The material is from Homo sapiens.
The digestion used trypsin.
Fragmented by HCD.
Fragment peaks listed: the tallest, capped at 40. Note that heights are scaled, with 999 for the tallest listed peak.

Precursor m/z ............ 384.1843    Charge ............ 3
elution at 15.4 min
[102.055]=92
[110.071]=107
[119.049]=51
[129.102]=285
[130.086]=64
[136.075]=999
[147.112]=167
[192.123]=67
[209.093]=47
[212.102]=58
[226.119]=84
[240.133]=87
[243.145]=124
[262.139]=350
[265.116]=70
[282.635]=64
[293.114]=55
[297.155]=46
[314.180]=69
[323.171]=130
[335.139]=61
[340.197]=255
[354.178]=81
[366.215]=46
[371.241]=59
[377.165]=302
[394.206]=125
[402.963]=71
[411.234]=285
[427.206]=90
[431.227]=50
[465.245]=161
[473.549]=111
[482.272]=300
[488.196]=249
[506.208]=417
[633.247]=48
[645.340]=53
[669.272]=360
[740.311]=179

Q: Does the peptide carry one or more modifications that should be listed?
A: Yes. On the peptide: deamidation on N8.

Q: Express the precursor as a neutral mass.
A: Evaluating 3 × (m/z − 1.00728) gives 1149.531 Da.

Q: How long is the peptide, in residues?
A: 10 residues.

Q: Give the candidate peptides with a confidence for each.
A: KNPAAYEN(deam)DK - very high

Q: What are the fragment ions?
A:
102.055: immonium E
129.102: y1-H2O
130.086: y1-NH3
136.075: immonium Y
147.112: y1
212.102: int. NP
226.119: b2-NH3
240.133: int. PAA
243.145: b2
262.139: y2
265.116: int. YE-CO
293.114: int. YE
323.171: b6++
335.139: y5++
340.197: b3
354.178: int. NPAA
377.165: y3
394.206: b4-NH3
411.234: b4
465.245: b5-NH3
482.272: b5
488.196: y4-H2O
506.208: y4
645.340: b6
669.272: y5
740.311: y6